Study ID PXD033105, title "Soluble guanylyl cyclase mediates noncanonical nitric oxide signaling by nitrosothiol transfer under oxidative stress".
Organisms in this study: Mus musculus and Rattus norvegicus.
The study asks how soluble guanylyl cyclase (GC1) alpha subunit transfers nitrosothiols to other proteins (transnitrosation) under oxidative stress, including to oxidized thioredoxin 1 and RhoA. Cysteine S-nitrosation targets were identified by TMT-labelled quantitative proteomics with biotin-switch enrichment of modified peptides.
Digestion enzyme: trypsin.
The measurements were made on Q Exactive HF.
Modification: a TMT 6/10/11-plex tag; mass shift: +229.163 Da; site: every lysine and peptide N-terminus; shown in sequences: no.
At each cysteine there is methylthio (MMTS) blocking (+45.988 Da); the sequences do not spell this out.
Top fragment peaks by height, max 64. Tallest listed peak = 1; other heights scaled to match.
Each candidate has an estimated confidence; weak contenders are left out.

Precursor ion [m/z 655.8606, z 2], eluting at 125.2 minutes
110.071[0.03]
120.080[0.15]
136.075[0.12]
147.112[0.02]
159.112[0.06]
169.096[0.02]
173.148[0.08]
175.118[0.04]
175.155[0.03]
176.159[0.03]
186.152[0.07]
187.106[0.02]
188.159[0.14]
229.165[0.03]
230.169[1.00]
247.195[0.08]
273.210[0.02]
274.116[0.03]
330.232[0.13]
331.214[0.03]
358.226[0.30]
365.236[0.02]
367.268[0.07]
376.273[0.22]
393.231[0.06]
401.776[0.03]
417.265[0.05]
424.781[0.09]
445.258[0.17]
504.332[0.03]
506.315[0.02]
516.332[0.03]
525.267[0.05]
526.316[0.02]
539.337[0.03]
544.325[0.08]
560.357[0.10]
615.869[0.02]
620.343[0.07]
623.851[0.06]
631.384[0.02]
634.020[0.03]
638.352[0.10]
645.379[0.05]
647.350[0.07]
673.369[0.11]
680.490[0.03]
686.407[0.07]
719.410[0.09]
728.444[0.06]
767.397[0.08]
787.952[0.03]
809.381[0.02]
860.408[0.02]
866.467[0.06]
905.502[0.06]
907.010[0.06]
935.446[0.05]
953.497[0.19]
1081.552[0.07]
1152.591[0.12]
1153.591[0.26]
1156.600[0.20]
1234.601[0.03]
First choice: QSVELCK [near certain, 99%]
Modifications: only the fixed ones | Calculated mass: 1309.7140 Da | Error: -5.6 ppm | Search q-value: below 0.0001 | Neutral mass: 1309.707 Da | Order taken from the database: none
Interpreted peaks:
376.273  y1 +K
525.267  y2 +C
638.352  y3 +L
767.397  y4 +E
866.467  y5 +V
953.497  y6 +S
358.226  b1 +Q
445.258  b2 +S
544.325  b3 +V
673.369  b4 +E
935.446  b6 +LC
620.343  y3-H2O
526.316  b3-H2O
330.232  a1
417.265  a2
516.332  a3
647.350  precursor-NH3++
230.169  tag ion